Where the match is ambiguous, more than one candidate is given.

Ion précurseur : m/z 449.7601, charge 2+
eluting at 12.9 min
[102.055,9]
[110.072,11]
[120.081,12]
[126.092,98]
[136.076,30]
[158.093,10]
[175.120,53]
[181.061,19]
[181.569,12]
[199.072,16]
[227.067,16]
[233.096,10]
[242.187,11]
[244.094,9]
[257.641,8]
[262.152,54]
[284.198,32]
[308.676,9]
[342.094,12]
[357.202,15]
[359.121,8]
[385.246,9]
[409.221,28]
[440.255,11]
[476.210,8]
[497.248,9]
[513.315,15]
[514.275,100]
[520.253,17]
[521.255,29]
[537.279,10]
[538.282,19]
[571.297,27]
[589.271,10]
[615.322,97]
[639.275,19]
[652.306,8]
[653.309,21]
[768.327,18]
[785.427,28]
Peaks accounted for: 514.275 y_4 | 126.092 Imm-K(ac)-NH3 | 615.322 y_5 | 175.120 y_1 | 284.198 b_2 | 785.427 y_6 | 158.093 y_1-NH3 | 497.248 y_4-NH3 | 385.246 b_3 | 257.641 y_4²⁺
Interpretation: LK[+42.0106]TPQNR
Estimated confidence: very strong, 98%
Modified residues: acetylation on K2 | Calculated mass: 897.5032 Da | Bonds covered: 4 of 6 | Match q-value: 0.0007 | Source protein: Pleiotropic ABC efflux transporter of multiple drugs (PDR5, P33302) | Position in protein: 264-270 | Neutral mass: 897.506 Da

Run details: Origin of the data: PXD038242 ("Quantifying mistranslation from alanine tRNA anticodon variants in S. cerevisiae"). The sample material stems from Saccharomyces cerevisiae. Sample conditions: material: cells; medium: medium lacking leucine and uracil. Digestion of the proteins employed trypsin. Instrument: Orbitrap Eclipse (fragmentation by HCD).